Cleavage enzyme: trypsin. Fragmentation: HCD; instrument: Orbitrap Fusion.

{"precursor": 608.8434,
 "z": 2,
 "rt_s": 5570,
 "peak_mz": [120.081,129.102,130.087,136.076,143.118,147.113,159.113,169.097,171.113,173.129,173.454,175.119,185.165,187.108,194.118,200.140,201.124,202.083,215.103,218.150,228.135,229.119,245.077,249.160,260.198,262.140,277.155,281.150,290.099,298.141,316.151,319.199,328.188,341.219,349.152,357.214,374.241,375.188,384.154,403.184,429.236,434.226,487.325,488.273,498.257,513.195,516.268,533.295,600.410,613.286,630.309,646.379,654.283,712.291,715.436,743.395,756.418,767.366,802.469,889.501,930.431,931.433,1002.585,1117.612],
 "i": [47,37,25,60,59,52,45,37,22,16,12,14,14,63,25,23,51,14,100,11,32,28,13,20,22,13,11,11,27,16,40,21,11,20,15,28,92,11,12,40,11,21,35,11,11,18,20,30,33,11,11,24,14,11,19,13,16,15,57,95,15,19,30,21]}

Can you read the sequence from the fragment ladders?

The precursor at m/z 608.8434, charge 2+, has a neutral mass of 1215.672 Da.

Start at 19.018 (water plus a proton) and follow the y series from the C-terminus:
y1 147.113: +128.095 = K
y2 260.198: +113.085 = L/I
y3 374.241: +114.043 = N
y4 487.325: +113.084 = L/I
y5 600.410: +113.085 = L/I
y6 715.436: +115.026 = D
y7 802.469: +87.033 = S
y8 889.501: +87.032 = S
y9 1002.585: +113.084 = L/I
y10 1117.612: +115.027 = D
Delta (MH+ - last y): 99.07 = V

From the N-terminus, the b series, with one proton (1.007) as its origin:
b2 215.103: +214.096 = a gap, perhaps D + V
b3 328.188: +113.085 = L/I

Peptide: VDLSSDLINLK | calculated mass: 1215.671 Da. These steps cannot tell L from I.

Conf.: 99%
Labelled peaks:
215.103 b2
889.501 y8
374.241 y3
187.108 a2
802.469 y7
147.113 y1
403.184 DLSS internal
316.151 DLS internal
129.102 y1-H2O
487.325 y4
600.410 y5
1002.585 y9
357.214 y3-NH3
290.099 SSD internal
130.087 y1-NH3
260.198 y2
1117.612 y10
341.219 LIN internal
715.436 y6
298.141 DLS-H2O internal
429.236 SDLI internal
328.188 b3